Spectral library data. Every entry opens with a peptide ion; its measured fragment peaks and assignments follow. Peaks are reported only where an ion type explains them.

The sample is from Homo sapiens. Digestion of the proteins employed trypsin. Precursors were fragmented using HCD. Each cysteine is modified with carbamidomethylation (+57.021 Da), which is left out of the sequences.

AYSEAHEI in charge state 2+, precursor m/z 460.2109
102.056 3 Imm-E
110.072 15 Imm-H
136.076 100 Imm-Y
181.109 3 internal AH-CO
207.113 85 a2+
209.103 8 internal AH
217.082 2 internal SE
235.107 12 b2+
243.134 3 y2-H2O+
249.097 2 internal HE-H2O
267.108 7 internal HE
338.146 8 internal EAH
398.203 18 y3+
415.689 2 y7-H2O++
425.178 21 internal SEAH
451.234 2 y4-H2O+
467.186 2 internal EAHE
469.240 10 y4+
598.283 4 y5+
667.306 5 y6-H2O+
685.315 36 y6+
848.375 3 y7+
Confidence in the match: firm, 99%

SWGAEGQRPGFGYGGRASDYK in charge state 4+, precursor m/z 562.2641
101.071 14 Imm-Q
102.055 9 Imm-E
115.050 26 internal GG
129.066 15 internal GA
129.102 28 y1-H2O+
130.086 20 y1-NH3+
136.075 16 Imm-Y
147.112 29 y1+
159.091 12 Imm-W
246.123 90 a2+
274.118 37 b2+
292.165 5 y2-H2O+
310.175 63 y2+
331.139 8 b3+
572.613 11 y16+++
615.627 17 y17+++
658.313 85 y19+++
687.824 6 y13++
796.385 6 y7+
823.874 6 b16-NH3++
832.380 100 b16++
853.409 4 y8+
858.414 18 y16++
922.931 14 y17++
Confidence in the match: firm, 99%